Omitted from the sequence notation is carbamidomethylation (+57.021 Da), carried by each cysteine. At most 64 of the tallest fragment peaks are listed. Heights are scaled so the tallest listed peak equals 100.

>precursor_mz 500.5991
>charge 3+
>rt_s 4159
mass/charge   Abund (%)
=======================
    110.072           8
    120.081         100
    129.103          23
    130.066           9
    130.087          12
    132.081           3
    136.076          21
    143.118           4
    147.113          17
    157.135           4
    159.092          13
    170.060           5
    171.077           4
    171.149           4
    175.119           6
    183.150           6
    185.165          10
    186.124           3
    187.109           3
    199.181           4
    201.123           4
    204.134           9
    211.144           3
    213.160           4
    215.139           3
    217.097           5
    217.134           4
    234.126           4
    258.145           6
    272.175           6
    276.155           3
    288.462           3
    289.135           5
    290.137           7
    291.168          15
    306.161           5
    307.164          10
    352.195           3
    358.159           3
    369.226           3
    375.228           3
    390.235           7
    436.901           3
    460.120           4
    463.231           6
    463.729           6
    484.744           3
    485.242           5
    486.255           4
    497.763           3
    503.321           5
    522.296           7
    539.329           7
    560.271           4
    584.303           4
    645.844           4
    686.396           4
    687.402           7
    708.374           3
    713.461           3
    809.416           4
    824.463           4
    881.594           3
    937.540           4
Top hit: IVYSDLTWFVEK
Probability: 0.99
Modified residues: none; Elemental formula: C73H106N14O20; Monoisotopic mass: 1498.7708 Da; Cleavages seen: 7 of 11; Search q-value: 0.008
Ion assignments: imm F 120.081; y(1)-H2O 129.103; y(2)-NH3++ 130.066; y(1)-NH3 130.087; imm Y 136.076; y(1) 147.113; imm W 159.092; a(2) 185.165; b(2) 213.160; int LT 215.139; y(2)-H2O 258.145; y(2) 276.155; y(3) 375.228; y(4) 522.296; b(5)-H2O 560.271; y(5) 708.374; y(6) 809.416

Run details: Protease: trypsin. Fragmentation mode: HCD.